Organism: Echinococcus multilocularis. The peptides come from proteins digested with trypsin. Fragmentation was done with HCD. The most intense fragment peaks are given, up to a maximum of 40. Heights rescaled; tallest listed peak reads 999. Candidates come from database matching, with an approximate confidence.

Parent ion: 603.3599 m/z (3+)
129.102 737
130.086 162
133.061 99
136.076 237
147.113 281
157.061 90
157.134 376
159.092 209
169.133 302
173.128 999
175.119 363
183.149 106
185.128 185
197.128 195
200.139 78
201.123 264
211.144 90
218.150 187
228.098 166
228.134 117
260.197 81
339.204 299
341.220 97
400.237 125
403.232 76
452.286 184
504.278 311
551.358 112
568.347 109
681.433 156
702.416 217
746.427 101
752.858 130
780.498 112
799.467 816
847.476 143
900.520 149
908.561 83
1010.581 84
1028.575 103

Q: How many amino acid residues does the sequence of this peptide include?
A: The peptide is 16 residues long.

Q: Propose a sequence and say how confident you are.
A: KTPLQLVQTPVVTVER [99%]

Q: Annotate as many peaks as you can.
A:
ion	m/z
y1+	175.119
int(PLQ)	339.204
b6++	341.220
y7++	400.237
y3+	403.232
int(PLQL)	452.286
y4+	504.278
int(PLQLV)	551.358
b5+	568.347
b6+	681.433
y6+	702.416
b7+	780.498
y7+	799.467
y8+	900.520
b8+	908.561
y9-H2O+	1010.581
y9+	1028.575

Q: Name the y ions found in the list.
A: y1, y3, y4, y6, y7, y8 and y9.

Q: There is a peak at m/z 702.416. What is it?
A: It is y6+ at m/z 702.416: the last 6 residues (VVTVER), charge 1+.

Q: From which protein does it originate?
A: Phosphatidylinositol 4-kinase type 2 (EmuJ_000947300, A0A068YHH4), residues 211 to 226.